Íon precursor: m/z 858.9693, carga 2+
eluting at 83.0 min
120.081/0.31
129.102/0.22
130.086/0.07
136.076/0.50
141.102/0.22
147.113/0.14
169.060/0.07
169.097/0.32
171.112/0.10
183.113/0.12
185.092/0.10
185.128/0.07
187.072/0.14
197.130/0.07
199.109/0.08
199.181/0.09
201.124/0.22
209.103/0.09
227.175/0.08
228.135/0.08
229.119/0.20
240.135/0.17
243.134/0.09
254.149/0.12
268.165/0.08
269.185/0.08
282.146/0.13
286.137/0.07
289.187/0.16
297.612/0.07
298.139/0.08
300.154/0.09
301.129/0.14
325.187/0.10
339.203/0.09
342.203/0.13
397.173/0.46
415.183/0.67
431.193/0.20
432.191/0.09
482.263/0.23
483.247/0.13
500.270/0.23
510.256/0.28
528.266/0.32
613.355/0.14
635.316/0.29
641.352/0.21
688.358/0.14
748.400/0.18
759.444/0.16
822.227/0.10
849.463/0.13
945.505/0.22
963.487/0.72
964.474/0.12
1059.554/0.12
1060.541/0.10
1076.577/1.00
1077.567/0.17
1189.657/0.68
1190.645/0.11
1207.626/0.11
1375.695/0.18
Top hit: EGLDIIINTINTMAAK
Probability: 0.90
Alternative assignments: none close
Calculated mass: 1715.9128 Da
Precursor mass error: +6.6 ppm
Matched intensity: 59%
Bond coverage: 11 of 15
From protein: Ornithine aminotransferase (LOC103519906, A0A3Q0JEY1)
Location: 200-215
Ion assignments:
1076.577  y10
963.487  y9
1189.657  y11
415.183  b4
397.173  b4-H2O
528.266  b5
635.316  y6
510.256  b5-H2O
500.270  a5
129.102  y1-H2O
201.124  y2-NH3
641.352  b6
229.119  int(LD)
748.400  y7
289.187  y3
147.113  y1
613.355  a6
187.072  b2
849.463  y8
282.146  b3-H2O
342.203  int(LDI)
1059.554  y10-NH3
171.112  int(GL)
300.154  b3
199.181  int(II-CO)
227.175  int(II)
228.135  int(IN)
130.086  y1-NH3
169.060  b2-H2O

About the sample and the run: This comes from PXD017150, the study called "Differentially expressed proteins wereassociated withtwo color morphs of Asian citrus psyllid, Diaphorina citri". The sample was prepared from Diaphorina citri. The digesting enzyme was trypsin. Run on Q Exactive.